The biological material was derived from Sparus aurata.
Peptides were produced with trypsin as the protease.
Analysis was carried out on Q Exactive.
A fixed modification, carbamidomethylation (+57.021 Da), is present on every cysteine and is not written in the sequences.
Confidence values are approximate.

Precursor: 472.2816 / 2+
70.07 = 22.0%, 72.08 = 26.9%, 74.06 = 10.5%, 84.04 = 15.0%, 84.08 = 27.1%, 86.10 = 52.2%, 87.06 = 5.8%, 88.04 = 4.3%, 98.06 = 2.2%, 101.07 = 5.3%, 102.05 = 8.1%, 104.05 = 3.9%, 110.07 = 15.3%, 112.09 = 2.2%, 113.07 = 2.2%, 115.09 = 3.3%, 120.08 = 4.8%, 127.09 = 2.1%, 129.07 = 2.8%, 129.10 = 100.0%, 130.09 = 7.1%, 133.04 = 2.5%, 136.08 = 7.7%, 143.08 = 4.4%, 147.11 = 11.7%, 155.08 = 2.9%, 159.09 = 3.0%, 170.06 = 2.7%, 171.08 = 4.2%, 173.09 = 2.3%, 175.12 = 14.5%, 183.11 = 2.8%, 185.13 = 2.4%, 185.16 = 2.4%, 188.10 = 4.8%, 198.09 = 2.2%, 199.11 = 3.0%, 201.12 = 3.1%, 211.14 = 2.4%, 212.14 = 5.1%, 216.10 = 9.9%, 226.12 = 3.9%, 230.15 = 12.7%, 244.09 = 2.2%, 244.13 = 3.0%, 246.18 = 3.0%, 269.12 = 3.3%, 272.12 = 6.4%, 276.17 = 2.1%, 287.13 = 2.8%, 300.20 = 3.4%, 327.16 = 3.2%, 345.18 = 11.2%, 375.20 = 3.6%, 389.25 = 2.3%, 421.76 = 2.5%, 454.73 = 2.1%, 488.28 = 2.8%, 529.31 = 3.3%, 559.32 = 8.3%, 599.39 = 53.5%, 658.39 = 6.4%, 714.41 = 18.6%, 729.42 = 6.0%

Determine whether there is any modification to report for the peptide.
Nope.

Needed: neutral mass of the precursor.
Neutral mass = 2 × (m/z − 1.00728) = 942.549 Da.

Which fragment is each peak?
70.07 [imm P], 74.06 [a1], 84.08 [imm K-NH3], 86.10 [imm L/I], 88.04 [imm D], 112.09 [imm R-NH3], 175.12 [y1], 212.14 [b2-H2O], 230.15 [b2], 276.17 [y2], 300.20 [y5++], 327.16 [b3-H2O], 345.18 [b3], 389.25 [y3], 421.76 [y7++], 599.39 [y5], 714.41 [y6]

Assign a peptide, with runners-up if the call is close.
TKDPLLTR (confidence 0.99)
Likely interfering peptide: NTAVAIAER [z=2] - 216.10 [b2], 287.13 [b3], 375.20 [y3], 488.28 [y4], 559.32 [y5], 658.39 [y6], 729.42 [y7]